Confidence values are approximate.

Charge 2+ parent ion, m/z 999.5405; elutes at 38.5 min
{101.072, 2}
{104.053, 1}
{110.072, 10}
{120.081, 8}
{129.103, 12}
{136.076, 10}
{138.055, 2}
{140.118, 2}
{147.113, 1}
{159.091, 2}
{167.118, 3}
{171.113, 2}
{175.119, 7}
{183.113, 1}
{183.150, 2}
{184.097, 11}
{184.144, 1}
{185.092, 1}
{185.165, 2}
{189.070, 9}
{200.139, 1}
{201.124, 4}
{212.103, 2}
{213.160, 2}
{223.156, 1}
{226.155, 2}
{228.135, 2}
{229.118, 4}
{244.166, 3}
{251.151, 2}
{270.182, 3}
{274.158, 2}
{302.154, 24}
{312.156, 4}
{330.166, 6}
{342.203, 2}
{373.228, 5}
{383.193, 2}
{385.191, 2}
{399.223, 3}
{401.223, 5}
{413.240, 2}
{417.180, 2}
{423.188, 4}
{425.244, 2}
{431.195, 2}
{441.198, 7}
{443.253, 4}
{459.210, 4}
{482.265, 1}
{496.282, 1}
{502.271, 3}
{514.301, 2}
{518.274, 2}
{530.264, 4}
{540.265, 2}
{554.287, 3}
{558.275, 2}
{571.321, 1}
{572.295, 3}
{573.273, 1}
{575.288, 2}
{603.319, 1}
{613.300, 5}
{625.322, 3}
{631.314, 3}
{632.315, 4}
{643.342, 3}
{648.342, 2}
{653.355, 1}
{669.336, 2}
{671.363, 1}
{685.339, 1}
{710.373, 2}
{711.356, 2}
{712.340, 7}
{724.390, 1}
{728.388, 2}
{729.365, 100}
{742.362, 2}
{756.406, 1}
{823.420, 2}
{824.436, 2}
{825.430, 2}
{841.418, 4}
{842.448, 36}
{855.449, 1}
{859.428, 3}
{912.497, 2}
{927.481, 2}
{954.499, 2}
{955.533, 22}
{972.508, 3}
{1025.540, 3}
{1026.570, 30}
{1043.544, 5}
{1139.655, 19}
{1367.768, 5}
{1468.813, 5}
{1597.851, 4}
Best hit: MGLVETK[+100.0160]LAIIPGGGGTQR
Match confidence: almost certain
Alternative assignments: none
Modified residues: succinylation on K7
Chemical formula: C86H148N24O28S
Calculated mass: 1997.0616 Da
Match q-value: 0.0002
Protein match: Methylglutaconyl-CoA hydratase, mitochondrial (Auh, Q9JLZ3)
Position in protein: 180-198
Measured neutral mass: 1997.066 Da
Peak assignments: 101.07 [Q immonium], 104.05 [M immonium], 171.11 [int GL], 175.12 [y_1], 185.17 [int LV-28], 189.07 [b_2], 201.12 [int VE-28], 212.10 [int PGG], 213.16 [int LV], 229.12 [int VE], 270.18 [int GLV], 274.16 [a_3], 302.15 [b_3], 312.16 [int TK[+100.0160]-18], 330.17 [int TK[+100.0160]], 342.20 [int K[+100.0160]L], 373.23 [a_4], 399.22 [int GLVE], 401.22 [b_4], 413.24 [int K[+100.0160]LA], 441.20 [int ETK[+100.0160]-18], 443.25 [int TK[+100.0160]L], 459.21 [int ETK[+100.0160]], 502.27 [a_5], 518.27 [y_5], 530.26 [b_5], 558.28 [int VETK[+100.0160]], 572.30 [int ETK[+100.0160]L], 575.29 [y_6], 603.32 [a_6], 613.30 [b_6-18], 631.31 [b_6], 632.32 [y_7], 711.36 [y_8-18], 712.34 [y_8-17], 729.37 [y_8], 824.44 [y_9-18], 825.43 [y_9-17], 841.42 [b_7-18], 842.45 [y_9], 859.43 [b_7], 954.50 [b_8-18], 955.53 [y_10], 972.51 [b_8], 1025.54 [b_9-18], 1026.57 [y_11], 1043.54 [b_9], 1139.66 [y_12], 1367.77 [y_13], 1468.81 [y_14], 1597.85 [y_15]

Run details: The sample was obtained from Mus musculus. The sample: strain: C57BL/6; material: brain tissue; treatment: sham (saline injection); time: 3 days after surgery; extract: succinyllysine-enriched peptides. Proteolysis was carried out with trypsin. MS instrument: Q Exactive HF | fragmentation: HCD.